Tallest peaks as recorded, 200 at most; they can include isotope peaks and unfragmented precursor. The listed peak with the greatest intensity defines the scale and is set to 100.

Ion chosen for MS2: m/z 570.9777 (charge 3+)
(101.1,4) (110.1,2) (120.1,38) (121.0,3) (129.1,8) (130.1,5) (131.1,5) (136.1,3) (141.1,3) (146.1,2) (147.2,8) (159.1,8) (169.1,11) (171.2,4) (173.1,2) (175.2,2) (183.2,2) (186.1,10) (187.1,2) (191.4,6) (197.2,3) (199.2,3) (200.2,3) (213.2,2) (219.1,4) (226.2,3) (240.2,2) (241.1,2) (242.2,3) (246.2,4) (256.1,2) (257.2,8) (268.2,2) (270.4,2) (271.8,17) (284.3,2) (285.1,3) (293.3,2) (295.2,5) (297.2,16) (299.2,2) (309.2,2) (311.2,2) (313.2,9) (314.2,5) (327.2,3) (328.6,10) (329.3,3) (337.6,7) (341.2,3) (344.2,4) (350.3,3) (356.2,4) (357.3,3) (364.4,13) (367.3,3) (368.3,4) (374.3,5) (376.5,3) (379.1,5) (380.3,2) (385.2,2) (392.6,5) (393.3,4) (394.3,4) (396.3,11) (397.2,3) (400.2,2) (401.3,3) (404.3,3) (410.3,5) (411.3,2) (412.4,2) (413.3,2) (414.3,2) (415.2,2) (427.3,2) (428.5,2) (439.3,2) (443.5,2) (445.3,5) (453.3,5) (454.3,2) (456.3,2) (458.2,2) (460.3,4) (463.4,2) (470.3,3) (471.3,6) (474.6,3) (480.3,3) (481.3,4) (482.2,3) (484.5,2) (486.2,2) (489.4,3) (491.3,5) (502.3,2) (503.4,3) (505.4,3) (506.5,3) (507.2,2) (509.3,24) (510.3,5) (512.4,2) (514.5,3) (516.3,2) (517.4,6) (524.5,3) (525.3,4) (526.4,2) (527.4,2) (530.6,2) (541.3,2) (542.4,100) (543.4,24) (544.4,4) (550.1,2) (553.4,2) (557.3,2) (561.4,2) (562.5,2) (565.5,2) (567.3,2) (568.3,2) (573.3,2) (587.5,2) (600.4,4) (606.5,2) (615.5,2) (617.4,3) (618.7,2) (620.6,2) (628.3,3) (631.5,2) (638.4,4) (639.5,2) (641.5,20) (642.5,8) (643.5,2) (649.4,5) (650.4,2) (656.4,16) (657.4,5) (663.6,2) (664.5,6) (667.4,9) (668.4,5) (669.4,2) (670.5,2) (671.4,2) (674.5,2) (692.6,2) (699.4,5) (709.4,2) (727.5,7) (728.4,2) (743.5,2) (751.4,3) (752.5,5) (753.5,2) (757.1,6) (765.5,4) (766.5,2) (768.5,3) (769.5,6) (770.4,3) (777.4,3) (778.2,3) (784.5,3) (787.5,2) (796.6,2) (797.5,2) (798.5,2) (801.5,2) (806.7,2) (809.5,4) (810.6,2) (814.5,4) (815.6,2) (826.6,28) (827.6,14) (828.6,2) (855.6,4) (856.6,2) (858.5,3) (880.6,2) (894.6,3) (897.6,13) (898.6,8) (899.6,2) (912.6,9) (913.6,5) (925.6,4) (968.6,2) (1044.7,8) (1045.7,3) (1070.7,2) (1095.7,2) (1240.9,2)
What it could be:
1. ASPAGSPVFAGQVPAQVK | 0.99
Mods: none | Elemental formula: C77H123N21O23 | Cleavages seen: 11 of 17 | Protein match: Uncharacterized protein (TGME49_201760, A0A125YUC9) | Residues whose order the peaks leave open: A1-S2, P3-A4, G5-S6, P7-V8, P14-Q16
What each peak is: 120.1 imm(F); 147.2 y1; 159.1 b2; 246.2 y2; 271.8 y5(2+); 327.2 b4; 471.3 b6; 542.4 y5; 543.4 y5 iso1; 641.5 y6; 642.5 y6 iso1; 667.4 b8; 668.4 b8 iso1; 769.5 y7; 770.4 y7 iso1; 814.5 b9; 815.6 b9 iso1; 826.6 y8; 827.6 y8 iso1; 897.6 y9; 898.6 y9 iso1; 1044.7 y10; 1045.7 y10 iso1; 1070.7 b12; 1240.9 y12

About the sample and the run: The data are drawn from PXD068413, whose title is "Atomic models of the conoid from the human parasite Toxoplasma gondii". This one is from Toxoplasma gondii. Protease for the digest: trypsin. MS used: Orbitrap Eclipse. Expect fragment mass errors of up to 0.5 m/z.